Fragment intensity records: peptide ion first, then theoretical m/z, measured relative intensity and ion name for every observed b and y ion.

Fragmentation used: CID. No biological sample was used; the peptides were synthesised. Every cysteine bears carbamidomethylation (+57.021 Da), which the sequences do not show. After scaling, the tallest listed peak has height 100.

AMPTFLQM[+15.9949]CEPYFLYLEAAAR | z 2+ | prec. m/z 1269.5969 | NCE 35
388.23 7 y4
401.19 1 b4
517.27 13 y5
548.25 5 b5
630.36 26 y6
657.35 1 y11²⁺
661.34 10 b6
789.40 8 b7
793.42 42 y7
875.40 2 y14²⁺
906.50 28 y8
936.43 12 b8
995.97 3 y16²⁺
1053.57 19 y9
1069.51 14 y17²⁺
1096.46 10 b9
1120.03 1 y18²⁺
1216.64 5 y10
1225.51 25 b10
1313.69 100 y11
1322.56 1 b11
1442.73 28 y12
1485.62 6 b12
1602.76 29 y13
1632.69 5 b13
1745.77 6 b14
1749.80 23 y14
1877.86 10 y15
1908.84 3 b15
1990.94 6 y16

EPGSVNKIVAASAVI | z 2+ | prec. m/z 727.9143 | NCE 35
227.10 1 b2
231.17 5 y2
284.12 1 b3
302.21 2 y3
371.16 2 b4
389.24 6 y4
413.23 1 b8²⁺
436.28 1 y9²⁺
460.28 3 y5
470.22 2 b5
493.31 1 y10²⁺
498.28 1 b10²⁺
531.31 9 y6
533.80 4 b11²⁺
577.31 12 b12²⁺
584.27 4 b6
586.36 5 y12²⁺
612.83 99 b13²⁺
630.38 10 y7
662.37 100 b14²⁺
712.36 4 b7
743.47 1 y8
825.45 7 b8
871.56 1 y9
924.51 20 b9
985.60 4 y10
995.55 12 b10
1066.59 22 b11
1084.67 2 y11
1153.62 7 b12
1171.70 1 y12
1224.66 12 b13
1228.73 1 y13
1323.73 1 b14

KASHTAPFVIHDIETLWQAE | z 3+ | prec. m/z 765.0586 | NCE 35
219.10 1 y2
263.14 1 b5²⁺
287.17 1 b3
347.16 7 y3
347.19 7 b7²⁺
424.23 1 b4
470.26 1 b9²⁺
525.28 1 b5
533.24 13 y4
595.33 1 b11²⁺
596.32 1 b6
621.29 1 y10²⁺
646.32 3 y5
652.84 3 b12²⁺
677.84 2 y11²⁺
709.38 9 b13²⁺
727.37 2 y12²⁺
747.37 9 y6
773.90 7 b14²⁺
824.43 13 b15²⁺
840.44 1 b8
849.43 1 y14²⁺
876.41 1 y7
880.97 100 b16²⁺
935.47 1 y16²⁺
939.50 1 b9
974.01 82 b17²⁺
989.49 1 y8
1004.00 1 y17²⁺
1038.04 86 b18²⁺
1047.52 1 y18²⁺
1052.59 1 b10
1073.56 22 b19²⁺
1083.04 2 y19²⁺
1104.52 1 y9
1189.65 1 b11
1241.58 1 y10
1304.67 1 b12
1354.66 1 y11
1417.76 1 b13
1453.73 1 y12

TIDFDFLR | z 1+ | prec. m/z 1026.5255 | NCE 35
288.20 1 y2
330.17 1 b3
435.27 47 y3
477.23 1 b4
550.30 2 y4
592.26 2 b5
697.37 100 y5
739.33 2 b6
812.39 4 y6
852.41 1 b7
925.48 1 y7

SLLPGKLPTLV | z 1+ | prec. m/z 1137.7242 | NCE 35
332.22 1 y3
411.26 1 b4
429.27 6 y4
468.28 1 b5
542.35 4 y5
596.38 9 b6
670.45 3 y6
709.46 100 b7
727.47 2 y7
806.51 9 b8
824.52 68 y8
907.56 5 b9
937.61 11 y9
1020.65 44 b10
1050.69 1 y10

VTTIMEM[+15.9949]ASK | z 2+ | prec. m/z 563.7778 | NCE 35
201.12 4 b2
234.14 2 y2
291.13 1 y5²⁺
302.17 1 b3
305.18 1 y3
356.65 1 y6²⁺
413.20 1 y7²⁺
415.26 3 b4
452.22 2 y4
463.72 7 y8²⁺
514.24 3 y9²⁺
546.30 100 b5
581.26 9 y5
675.34 1 b6
712.30 26 y6
822.37 1 b7
825.38 8 y7
893.41 2 b8
926.43 26 y8
980.44 3 b9
1027.48 2 y9

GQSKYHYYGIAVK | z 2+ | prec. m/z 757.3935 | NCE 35
246.18 6 y2
273.12 4 b3
317.22 17 y3
325.70 1 y6²⁺
351.17 1 b6²⁺
401.21 6 b4
430.30 3 y4
432.70 1 b7²⁺
487.32 18 y5
514.24 3 b8²⁺
542.75 7 b9²⁺
557.29 6 y9²⁺
564.28 28 b5
599.29 19 b10²⁺
621.34 33 y10²⁺
634.81 64 b11²⁺
650.39 36 y6
664.85 76 y11²⁺
684.34 62 b12²⁺
701.34 28 b6
728.88 3 y12²⁺
813.45 54 y7
864.40 24 b7
950.51 100 y8
1027.46 19 b8
1084.48 11 b9
1113.57 91 y9
1197.57 41 b10
1241.67 10 y10
1268.61 32 b11
1328.70 16 y11
1367.67 29 b12

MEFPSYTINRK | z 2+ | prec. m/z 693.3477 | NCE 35
261.09 25 b2
303.21 2 y2
316.20 1 y5²⁺
397.73 1 y6²⁺
408.16 15 b3
417.26 6 y3
441.25 3 y7²⁺
489.77 63 y8²⁺
505.21 1 b4
530.34 7 y4
563.31 100 y9²⁺
592.24 1 b5
627.83 7 y10²⁺
631.39 18 y5
755.31 3 b6
794.45 10 y6
856.35 1 b7
881.48 13 y7
969.44 1 b8
978.54 84 y8
1083.48 1 b9
1125.61 11 y9
1239.58 3 b10
1254.65 1 y10

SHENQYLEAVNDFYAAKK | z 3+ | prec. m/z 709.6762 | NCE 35
209.14 1 y4²⁺
225.10 8 b2
234.60 2 b4²⁺
275.21 3 y2
346.24 6 y3
354.14 5 b3
364.21 2 y6²⁺
380.16 2 b6²⁺
417.28 7 y4
421.72 2 y7²⁺
468.18 5 b4
478.75 9 y8²⁺
501.22 13 b8²⁺
528.28 16 y9²⁺
536.74 10 b9²⁺
563.80 13 y10²⁺
580.35 11 y5
586.27 11 b10²⁺
596.24 19 b5
643.29 15 b11²⁺
700.81 100 b12²⁺
727.41 18 y6
759.31 23 b6
766.39 6 y13²⁺
774.34 5 b13²⁺
830.42 9 y14²⁺
842.44 43 y7
855.87 7 b14²⁺
872.39 14 b7
887.44 29 y15²⁺
891.39 10 b15²⁺
926.91 11 b16²⁺
951.97 85 y16²⁺
956.48 47 y8
990.96 9 b17²⁺
1001.43 14 b8
1020.49 7 y17²⁺
1055.55 11 y9
1072.47 19 b9
1126.59 10 y10
1171.54 6 b10
1255.63 10 y11
1285.58 1 b11
1368.72 1 y12
1400.61 1 b12
1531.78 1 y13
1547.68 1 b13
1852.81 1 b16